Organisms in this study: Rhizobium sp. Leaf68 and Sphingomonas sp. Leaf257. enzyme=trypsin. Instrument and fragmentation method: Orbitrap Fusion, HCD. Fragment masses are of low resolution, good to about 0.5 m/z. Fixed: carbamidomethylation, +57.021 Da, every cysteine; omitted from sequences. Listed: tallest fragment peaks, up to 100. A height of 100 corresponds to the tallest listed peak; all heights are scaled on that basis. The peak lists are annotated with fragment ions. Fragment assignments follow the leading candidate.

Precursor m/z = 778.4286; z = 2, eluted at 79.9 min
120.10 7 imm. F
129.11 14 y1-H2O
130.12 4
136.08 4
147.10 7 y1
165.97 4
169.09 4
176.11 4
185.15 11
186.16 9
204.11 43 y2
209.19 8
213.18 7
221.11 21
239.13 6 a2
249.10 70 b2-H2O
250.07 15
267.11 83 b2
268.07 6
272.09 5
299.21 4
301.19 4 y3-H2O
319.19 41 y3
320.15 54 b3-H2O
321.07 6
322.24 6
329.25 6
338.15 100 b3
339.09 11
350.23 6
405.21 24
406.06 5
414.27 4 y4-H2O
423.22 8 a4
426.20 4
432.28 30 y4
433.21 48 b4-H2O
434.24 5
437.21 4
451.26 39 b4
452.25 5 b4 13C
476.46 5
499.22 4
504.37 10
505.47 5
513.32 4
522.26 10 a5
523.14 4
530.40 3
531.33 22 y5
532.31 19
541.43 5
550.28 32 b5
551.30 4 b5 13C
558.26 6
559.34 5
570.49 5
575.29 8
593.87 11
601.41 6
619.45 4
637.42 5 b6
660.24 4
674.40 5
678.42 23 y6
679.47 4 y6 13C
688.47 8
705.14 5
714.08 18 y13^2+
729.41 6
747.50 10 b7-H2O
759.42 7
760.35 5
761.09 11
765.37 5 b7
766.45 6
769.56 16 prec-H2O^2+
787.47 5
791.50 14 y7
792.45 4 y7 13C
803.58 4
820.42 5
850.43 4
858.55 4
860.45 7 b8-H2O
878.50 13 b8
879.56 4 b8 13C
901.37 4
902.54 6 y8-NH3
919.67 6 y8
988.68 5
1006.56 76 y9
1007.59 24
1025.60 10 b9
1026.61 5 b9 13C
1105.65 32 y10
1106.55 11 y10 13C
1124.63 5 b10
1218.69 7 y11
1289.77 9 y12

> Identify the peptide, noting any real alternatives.
EHALVSQLFVIDGK
Reliability: 99%

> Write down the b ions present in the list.
b2, b3, b4, b5, b6, b7, b8, b9 and b10.

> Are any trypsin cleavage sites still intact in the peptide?
It has none.

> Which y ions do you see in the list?
y1, y2, y3, y4, y5, y6, y7, y8, y9, y10, y11, y12 and y13.